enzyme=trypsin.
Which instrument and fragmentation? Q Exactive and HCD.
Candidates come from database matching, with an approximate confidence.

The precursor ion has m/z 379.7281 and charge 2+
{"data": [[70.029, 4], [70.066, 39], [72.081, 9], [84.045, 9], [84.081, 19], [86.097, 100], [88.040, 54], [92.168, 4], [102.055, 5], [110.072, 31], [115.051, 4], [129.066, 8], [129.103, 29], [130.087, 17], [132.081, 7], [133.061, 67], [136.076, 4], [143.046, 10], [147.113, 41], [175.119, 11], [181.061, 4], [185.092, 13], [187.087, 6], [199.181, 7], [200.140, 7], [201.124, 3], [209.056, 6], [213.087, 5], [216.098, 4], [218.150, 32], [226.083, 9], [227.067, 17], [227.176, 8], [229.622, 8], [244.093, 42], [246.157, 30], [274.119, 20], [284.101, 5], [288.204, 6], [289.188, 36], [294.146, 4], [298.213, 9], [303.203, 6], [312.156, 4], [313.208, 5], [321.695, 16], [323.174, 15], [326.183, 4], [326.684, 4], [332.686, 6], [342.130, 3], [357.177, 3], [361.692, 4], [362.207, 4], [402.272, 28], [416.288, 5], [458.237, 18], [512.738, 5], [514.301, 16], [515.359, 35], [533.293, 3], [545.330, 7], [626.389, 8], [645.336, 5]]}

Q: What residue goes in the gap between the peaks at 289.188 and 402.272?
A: Taking the difference yields 113.084, in agreement with leucine or isoleucine (L/I), residue mass 113.084.

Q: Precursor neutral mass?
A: The expression (m/z − 1.00728) × 2 evaluates to 757.442 Da.

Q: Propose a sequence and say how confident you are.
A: {"DQLLAAK": 0.99}

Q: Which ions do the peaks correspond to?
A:
84.05  imm(Q-NH3)
84.08  imm(K-NH3)
86.10  imm(L/I)
88.04  a(1)+
129.10  y(1)-H2O+
130.09  y(1)-NH3+
147.11  y(1)+
199.18  int. LL-CO
200.14  y(2)-H2O+
201.12  y(2)-NH3+
216.10  a(2)+
218.15  y(2)+
226.08  b(2)-H2O+
227.07  b(2)-NH3+
227.18  int. LL
244.09  b(2)+
289.19  y(3)+
298.21  int. LLA
357.18  b(3)+
402.27  y(4)+
515.36  y(5)+
626.39  y(6)-NH3+
Probably mixed in: DPELGVK (2+), giving b(2)+ 213.09, y(3)+ 303.20, b(3)+ 342.13, y(4)+ 416.29, y(5)+ 545.33